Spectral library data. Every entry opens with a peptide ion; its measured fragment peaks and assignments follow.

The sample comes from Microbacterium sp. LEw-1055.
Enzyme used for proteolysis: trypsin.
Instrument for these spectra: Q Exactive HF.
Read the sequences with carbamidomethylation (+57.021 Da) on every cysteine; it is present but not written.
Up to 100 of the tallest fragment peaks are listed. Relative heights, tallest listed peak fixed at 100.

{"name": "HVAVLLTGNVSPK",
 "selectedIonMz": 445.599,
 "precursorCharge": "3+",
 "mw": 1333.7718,
 "peaks": [[104.053, 3.8], [110.072, 39.5, "immonium H"], [120.081, 25.6], [129.102, 12.7, "y1-18"], [130.086, 7.1, "y1-17"], [131.081, 3.5], [136.075, 7.4], [143.118, 4.0], [147.113, 13.5, "y1"], [149.045, 16.7], [157.134, 26.5], [159.077, 7.3], [167.056, 29.9], [171.112, 3.7], [171.149, 29.7], [172.073, 5.3], [175.120, 22.1], [185.129, 13.3], [185.166, 4.1], [187.144, 15.0], [209.140, 14.8, "a2"], [215.139, 15.5], [225.043, 15.0], [237.135, 21.1, "b2"], [244.167, 22.0, "y2"], [290.160, 4.8, "b3-18"], [308.173, 11.7, "b3"], [331.198, 12.5, "y3"], [341.019, 15.0], [359.029, 100.0], [407.239, 30.2, "b4"], [520.324, 18.6, "b5"], [601.331, 12.3, "y6"], [605.303, 4.2], [606.309, 5.5], [702.375, 7.3, "y7"], [705.384, 4.3], [725.375, 3.8], [923.489, 4.5], [1290.919, 4.2]]}
Match probability: 99%

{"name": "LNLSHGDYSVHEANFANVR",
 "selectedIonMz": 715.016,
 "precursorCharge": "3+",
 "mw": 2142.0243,
 "peaks": [[175.119, 26.4, "y1"], [183.113, 38.3], [200.140, 29.1, "a2"], [211.108, 25.0, "b2-17"], [225.099, 27.3, "SH internal"], [228.135, 100.0, "b2"], [232.139, 5.4], [239.114, 6.5, "HE-28 internal"], [267.109, 10.5, "HE internal"], [388.230, 6.0, "y3"], [397.146, 6.9, "SHGD internal"], [459.271, 15.2, "y4"], [606.336, 10.2, "y5"], [659.283, 6.7], [720.384, 35.0, "y6"], [737.362, 6.4, "b7"], [791.413, 60.4, "y7"], [902.433, 7.6, "y8-18"], [903.448, 6.2, "y8-17"], [920.459, 60.9, "y8"], [969.448, 8.7, "b9-18"], [987.463, 6.7, "b9"], [1057.522, 34.6, "y9"], [1068.510, 9.6, "b10-18"], [1406.660, 7.0, "y12"]]}
Match probability: 99%

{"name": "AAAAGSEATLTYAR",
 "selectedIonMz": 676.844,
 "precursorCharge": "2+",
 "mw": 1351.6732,
 "peaks": [[115.087, 52.6, "a2"], [143.081, 100.0, "b2"], [152.571, 5.8], [169.097, 26.9], [175.118, 24.1, "y1"], [200.103, 8.7, "AAG internal"], [213.154, 9.5], [214.118, 61.6, "b3"], [226.119, 6.3], [229.129, 6.2, "y2-17"], [409.221, 6.5, "y3"], [510.264, 8.6, "y4"], [724.399, 18.8, "y6"], [795.432, 28.6, "y7"], [796.423, 5.9], [924.469, 17.8, "y8"], [1011.502, 11.8, "y9"], [1068.524, 42.7, "y10"], [1139.564, 11.0, "y11"]]}
Match probability: 99%

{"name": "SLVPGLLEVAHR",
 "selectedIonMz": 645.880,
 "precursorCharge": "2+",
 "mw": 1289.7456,
 "peaks": [[120.081, 10.9], [127.087, 9.8, "PG-28 internal"], [129.102, 52.5], [136.075, 9.1], [142.540, 7.9], [147.113, 9.4], [155.081, 33.1, "PG internal"], [173.128, 65.8, "a2"], [175.119, 34.6, "y1"], [201.123, 100.0, "b2"], [268.165, 32.2, "PGL internal"], [482.285, 11.5, "y4"], [611.327, 12.1, "y5"], [724.416, 10.9, "y6"], [892.366, 8.7], [991.560, 64.2, "y9"]]}
Match probability: 99%